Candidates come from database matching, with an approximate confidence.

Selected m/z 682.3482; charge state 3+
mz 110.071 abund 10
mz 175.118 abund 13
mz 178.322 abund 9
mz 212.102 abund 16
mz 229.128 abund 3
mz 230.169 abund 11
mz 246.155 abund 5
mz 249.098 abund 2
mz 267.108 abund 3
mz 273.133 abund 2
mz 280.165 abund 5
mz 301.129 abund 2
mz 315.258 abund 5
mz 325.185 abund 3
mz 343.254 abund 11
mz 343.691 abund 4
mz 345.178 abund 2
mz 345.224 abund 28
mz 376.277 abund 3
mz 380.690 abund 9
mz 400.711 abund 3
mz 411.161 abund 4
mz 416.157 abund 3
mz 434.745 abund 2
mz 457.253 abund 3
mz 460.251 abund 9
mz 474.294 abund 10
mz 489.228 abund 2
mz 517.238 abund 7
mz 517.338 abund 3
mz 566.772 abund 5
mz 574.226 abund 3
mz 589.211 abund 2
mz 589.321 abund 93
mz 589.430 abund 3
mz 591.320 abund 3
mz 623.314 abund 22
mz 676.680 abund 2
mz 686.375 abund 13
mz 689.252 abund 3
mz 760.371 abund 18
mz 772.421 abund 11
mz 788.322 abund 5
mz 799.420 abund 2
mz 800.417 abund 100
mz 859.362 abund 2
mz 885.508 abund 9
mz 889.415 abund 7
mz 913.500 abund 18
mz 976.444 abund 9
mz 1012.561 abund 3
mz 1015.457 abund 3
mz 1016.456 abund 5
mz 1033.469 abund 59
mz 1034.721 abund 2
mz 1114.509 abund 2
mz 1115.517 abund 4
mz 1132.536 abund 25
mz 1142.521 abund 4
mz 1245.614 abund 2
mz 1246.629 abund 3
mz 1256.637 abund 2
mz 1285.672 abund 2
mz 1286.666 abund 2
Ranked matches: {"(tmt)-IMDPNIVGSEHYDVAR": "99%"}
Modified residues: a TMT 6/10/11-plex tag on the N-terminus | Formula: C86[13C]4H142N23[15N]O28S | Calculated monoisotopic mass: 2044.0251 Da | Precursor mass error: -1.1 ppm | Share of listed intensity explained: 88% | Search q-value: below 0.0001 | Protein match: ATP synthase F(1) complex subunit beta, mitochondrial (ATP5F1B, P06576) | Protein's organism: Homo sapiens
What each peak is:
800.417	b5
589.321	b3
1033.469	y9
345.224	y3
1132.536	y10
623.314	y5
913.500	b6
760.371	y6
212.102	internal-PN
686.375	b4
175.118	y1
343.254	b1
772.421	a5
230.169	whole tag
110.071	Imm-H
474.294	b2
885.508	a6
460.251	y4
380.690	y6++
976.444	y8
889.415	y7
517.238	y9++
315.258	a1
566.772	y10++
246.155	y2
411.161	internal-GSEH
1115.517	y10-NH3
1015.457	y9-H2O
325.185	internal-PNI
229.128	y2-NH3
267.108	internal-EH
1012.561	b7
416.157	internal-HYD
1245.614	y11
1286.666	b10 M+1
1285.672	b10
249.098	internal-EH-H2O
273.133	internal-HY-CO
301.129	internal-HY

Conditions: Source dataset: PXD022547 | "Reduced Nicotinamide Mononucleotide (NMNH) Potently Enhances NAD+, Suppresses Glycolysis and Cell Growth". Taxonomy: Homo sapiens. Sample conditions: material: cultured cells. Cleavage enzyme: trypsin. Instrument used: Orbitrap Fusion Lumos. Fragmentation used: HCD.